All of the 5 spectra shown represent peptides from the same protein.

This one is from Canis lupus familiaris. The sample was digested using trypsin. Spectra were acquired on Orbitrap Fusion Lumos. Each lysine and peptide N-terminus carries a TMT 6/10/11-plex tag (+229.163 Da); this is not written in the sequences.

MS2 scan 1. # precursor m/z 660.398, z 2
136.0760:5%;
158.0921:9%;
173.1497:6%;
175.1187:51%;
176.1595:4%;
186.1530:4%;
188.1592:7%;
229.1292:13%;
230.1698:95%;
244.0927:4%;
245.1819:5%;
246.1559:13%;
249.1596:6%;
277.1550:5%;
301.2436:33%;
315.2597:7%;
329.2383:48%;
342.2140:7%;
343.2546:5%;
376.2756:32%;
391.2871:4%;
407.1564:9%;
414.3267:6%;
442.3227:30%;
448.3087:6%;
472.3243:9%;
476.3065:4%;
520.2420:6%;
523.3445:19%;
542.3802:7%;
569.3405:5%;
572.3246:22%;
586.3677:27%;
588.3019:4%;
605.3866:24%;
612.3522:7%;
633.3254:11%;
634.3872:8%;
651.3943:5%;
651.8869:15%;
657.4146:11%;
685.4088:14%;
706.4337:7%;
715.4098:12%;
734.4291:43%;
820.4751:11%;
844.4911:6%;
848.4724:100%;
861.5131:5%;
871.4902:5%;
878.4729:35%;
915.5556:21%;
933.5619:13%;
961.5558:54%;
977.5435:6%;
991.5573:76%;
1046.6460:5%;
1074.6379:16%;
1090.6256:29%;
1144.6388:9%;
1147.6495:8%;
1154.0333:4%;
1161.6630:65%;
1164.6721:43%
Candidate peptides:
1. VLYENLIAR (prob. 0.99)
Ions assigned: imm. Y (136.08) | y1-NH3 (158.09) | y1 (175.12) | y2-NH3 (229.13) | whole tag (230.17) | internal EN (244.09) | y2 (246.16) | internal LY-CO (249.16) | internal LY (277.16) | a1 (301.24) | b1 (329.24) | y3-NH3 (342.21) | internal YEN (407.16) | a2 (414.33) | b2 (442.32) | y4 (472.32) | internal LYEN (520.24) | y5-NH3 (569.34) | y5 (586.37) | b3 (605.39) | parent-H2O++ (651.39) | parent-NH3++ (651.89) | a4 (706.43) | y6 (715.41) | b4 (734.43) | a5 (820.48) | b5 (848.47) | y7 (878.47) | a6 (933.56) | b6 (961.56) | y8 (991.56) | a7 (1046.65) | b7 (1074.64)

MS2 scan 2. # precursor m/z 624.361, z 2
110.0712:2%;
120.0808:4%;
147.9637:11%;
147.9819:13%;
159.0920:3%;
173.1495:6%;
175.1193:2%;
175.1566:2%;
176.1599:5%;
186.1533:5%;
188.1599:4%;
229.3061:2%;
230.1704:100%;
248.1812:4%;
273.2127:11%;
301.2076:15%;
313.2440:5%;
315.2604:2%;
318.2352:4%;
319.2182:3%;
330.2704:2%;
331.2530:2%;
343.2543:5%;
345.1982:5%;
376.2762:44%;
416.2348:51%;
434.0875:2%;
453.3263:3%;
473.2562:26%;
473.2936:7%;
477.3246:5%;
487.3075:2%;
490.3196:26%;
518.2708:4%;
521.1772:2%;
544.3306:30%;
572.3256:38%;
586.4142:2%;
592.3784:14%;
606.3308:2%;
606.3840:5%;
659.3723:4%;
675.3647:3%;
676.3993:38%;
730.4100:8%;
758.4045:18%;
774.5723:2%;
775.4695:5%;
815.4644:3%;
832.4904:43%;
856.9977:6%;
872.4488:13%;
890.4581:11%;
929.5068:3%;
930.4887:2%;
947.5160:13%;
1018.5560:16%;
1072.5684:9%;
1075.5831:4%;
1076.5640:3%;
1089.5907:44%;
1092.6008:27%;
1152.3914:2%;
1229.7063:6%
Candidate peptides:
1. ADGVWNK (prob. 0.99)
Ions assigned: imm. W (159.09) | whole tag (230.17) | a1 (273.21) | b1 (301.21) | y1 (376.28) | b2 (416.23) | b3 (473.26) | y2-NH3 (473.29) | y2 (490.32) | a4 (544.33) | b4 (572.33) | y3-NH3 (659.37) | y3 (676.40) | a5 (730.41) | b5 (758.40) | y4 (775.47) | y5-NH3 (815.46) | y5 (832.49) | b6 (872.45) | y6-H2O (929.51) | y6-NH3 (930.49) | y6 (947.52)

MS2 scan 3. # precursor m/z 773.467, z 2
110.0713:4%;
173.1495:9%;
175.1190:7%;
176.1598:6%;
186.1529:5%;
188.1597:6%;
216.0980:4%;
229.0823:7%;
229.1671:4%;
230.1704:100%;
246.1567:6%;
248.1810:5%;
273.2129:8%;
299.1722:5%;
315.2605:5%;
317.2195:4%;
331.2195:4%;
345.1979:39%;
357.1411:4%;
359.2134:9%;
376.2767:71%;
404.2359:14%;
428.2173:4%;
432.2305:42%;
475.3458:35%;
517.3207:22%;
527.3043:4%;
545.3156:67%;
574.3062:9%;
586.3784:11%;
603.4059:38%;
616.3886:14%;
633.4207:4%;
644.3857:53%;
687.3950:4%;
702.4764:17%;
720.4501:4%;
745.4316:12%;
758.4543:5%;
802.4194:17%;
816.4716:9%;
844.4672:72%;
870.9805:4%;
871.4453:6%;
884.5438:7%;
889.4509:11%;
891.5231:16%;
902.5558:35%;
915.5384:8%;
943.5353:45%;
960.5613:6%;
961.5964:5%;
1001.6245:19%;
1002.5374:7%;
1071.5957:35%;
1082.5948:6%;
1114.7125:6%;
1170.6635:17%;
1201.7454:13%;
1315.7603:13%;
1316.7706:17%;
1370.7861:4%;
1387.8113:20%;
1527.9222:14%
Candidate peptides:
1. DSLVEAVQVK (prob. 0.99)
Ions assigned: whole tag (230.17) | internal AVQ (299.17) | b1 (345.20) | y1 (376.28) | a2 (404.24) | internal EAVQ (428.22) | b2 (432.23) | y2 (475.35) | a3 (517.32) | b3-H2O (527.30) | b3 (545.32) | y3-NH3 (586.38) | y3 (603.41) | a4 (616.39) | b4 (644.39) | y4 (702.48) | a6 (816.47) | b6 (844.47) | y6-H2O (884.54) | y6 (902.56) | a7 (915.54) | b7 (943.54) | y7 (1001.62) | b8 (1071.60) | y8 (1114.71) | b9 (1170.66) | y9 (1201.75)

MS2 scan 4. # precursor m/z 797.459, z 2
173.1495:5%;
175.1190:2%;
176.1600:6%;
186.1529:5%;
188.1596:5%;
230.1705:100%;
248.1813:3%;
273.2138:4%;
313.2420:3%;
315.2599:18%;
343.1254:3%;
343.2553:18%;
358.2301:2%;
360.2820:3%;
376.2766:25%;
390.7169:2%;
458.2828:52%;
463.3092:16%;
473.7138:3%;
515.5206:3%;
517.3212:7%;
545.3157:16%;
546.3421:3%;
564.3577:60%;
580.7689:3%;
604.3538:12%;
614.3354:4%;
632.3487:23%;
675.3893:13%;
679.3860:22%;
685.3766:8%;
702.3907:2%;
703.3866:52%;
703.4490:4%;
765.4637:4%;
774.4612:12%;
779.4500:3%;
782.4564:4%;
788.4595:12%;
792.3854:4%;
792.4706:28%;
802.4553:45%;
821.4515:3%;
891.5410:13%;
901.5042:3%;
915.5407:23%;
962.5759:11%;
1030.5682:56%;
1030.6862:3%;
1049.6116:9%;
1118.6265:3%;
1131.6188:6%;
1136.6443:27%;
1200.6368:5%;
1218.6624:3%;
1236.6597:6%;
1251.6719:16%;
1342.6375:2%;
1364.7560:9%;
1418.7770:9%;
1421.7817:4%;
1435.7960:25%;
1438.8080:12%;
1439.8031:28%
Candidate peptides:
1. LDSSAVLDTSK (prob. 0.99)
Ions assigned: whole tag (230.17) | a1 (315.26) | b1 (343.26) | y1 (376.28) | b2 (458.28) | y2 (463.31) | a3 (517.32) | b3 (545.32) | y3-H2O (546.34) | y3 (564.36) | a4 (604.35) | b4-H2O (614.34) | b4 (632.35) | a5 (675.39) | y4 (679.39) | b5-H2O (685.38) | b5 (703.39) | y5-H2O (774.46) | parent-H2O++ (788.46) | y5 (792.47) | b6 (802.46) | y6 (891.54) | b7 (915.54) | y7 (962.58) | b8 (1030.57) | y8 (1049.61) | y9-H2O (1118.63) | b9 (1131.62) | y9 (1136.64) | b10-H2O (1200.64) | y10 (1251.67)

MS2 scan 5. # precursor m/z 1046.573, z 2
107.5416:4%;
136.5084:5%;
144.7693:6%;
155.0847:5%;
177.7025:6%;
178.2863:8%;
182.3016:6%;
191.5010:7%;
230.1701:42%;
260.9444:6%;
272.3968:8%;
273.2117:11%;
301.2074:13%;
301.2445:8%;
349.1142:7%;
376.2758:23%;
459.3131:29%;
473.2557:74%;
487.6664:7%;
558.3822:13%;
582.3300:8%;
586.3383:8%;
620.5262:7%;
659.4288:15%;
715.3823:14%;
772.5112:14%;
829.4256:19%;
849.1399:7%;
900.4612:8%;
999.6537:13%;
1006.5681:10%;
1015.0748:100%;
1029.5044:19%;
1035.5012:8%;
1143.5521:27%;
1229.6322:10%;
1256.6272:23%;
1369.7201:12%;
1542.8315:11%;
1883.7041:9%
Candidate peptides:
1. AGDIENAENILTVM(ox)K (prob. 0.99)
Ions assigned: whole tag (230.17) | a1 (273.21) | b1 (301.21) | y1 (376.28) | y2-CH4SO (459.31) | b3 (473.26) | y3-CH4SO (558.38) | b4 (586.34) | y4-CH4SO (659.43) | b5 (715.38) | y5-CH4SO (772.51) | b6 (829.43) | b7 (900.46) | b8 (1029.50) | b9 (1143.55) | b10 (1256.63) | b11 (1369.72)

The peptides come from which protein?
Leucine-rich PPR motif-containing protein, mitochondrial (LRPPRC, A0A8C0NJH3).

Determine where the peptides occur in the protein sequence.
AGDIENAENILTVMK (245-259), LDSSAVLDTSK (753-763), ADGVWNK (987-993), DSLVEAVQVK (1093-1102), VLYENLIAR (1351-1359).

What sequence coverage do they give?
4% of the sequence (52 out of 1406 residues).